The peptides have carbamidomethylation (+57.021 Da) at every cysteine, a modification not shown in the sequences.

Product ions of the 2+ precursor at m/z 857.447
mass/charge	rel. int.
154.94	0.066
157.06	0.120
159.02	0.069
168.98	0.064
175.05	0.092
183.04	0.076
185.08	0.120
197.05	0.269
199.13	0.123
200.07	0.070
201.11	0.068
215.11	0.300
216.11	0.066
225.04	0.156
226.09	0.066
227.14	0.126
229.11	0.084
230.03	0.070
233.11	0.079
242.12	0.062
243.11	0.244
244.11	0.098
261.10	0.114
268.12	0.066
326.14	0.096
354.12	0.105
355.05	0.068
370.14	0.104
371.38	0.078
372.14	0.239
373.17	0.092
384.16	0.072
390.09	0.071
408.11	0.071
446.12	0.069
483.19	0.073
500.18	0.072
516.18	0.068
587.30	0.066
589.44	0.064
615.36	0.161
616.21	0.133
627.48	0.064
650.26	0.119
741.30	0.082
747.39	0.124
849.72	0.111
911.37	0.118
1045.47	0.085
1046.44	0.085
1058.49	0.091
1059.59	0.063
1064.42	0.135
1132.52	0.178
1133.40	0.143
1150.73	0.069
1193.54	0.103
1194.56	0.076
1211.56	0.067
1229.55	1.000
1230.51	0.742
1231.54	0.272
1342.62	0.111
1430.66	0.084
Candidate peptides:
#1 EIELPSGQLMGLFNR(+10.01) | 0.99
Calculated mass: 1712.8795 Da; Intensity explained: 46%; Bond coverage: 8 of 14; Source protein: RNA cytidine acetyltransferase (NAT10, Q9H0A0); Residues: 883-897; Species: Homo sapiens; Residues the ladder does not order: E1-I2, G7-L9, M10-L12, F13-N14
Peak identities: 185.08 is y1, 446.12 is y3, 747.39 is y6, 1045.47 is y9, 1132.52 is y10, 1229.55 is y11, 615.36 is y11++, 1342.62 is y12, 243.11 is b2, 372.14 is b3, 1211.56 is y11-H2O, 225.04 is b2-H2O, 354.12 is b3-H2O, 215.11 is a2, 1133.40 is y10 iso1, 1230.51 is y11 iso1

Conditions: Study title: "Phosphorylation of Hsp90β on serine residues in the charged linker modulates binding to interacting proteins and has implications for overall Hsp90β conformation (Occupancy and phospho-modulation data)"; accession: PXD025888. Source species: Homo sapiens. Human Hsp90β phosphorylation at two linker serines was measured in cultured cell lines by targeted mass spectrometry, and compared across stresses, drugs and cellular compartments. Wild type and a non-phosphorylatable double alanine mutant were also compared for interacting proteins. Acquisition was done on Orbitrap Fusion. Fragment m/z values are accurate only to about 0.5.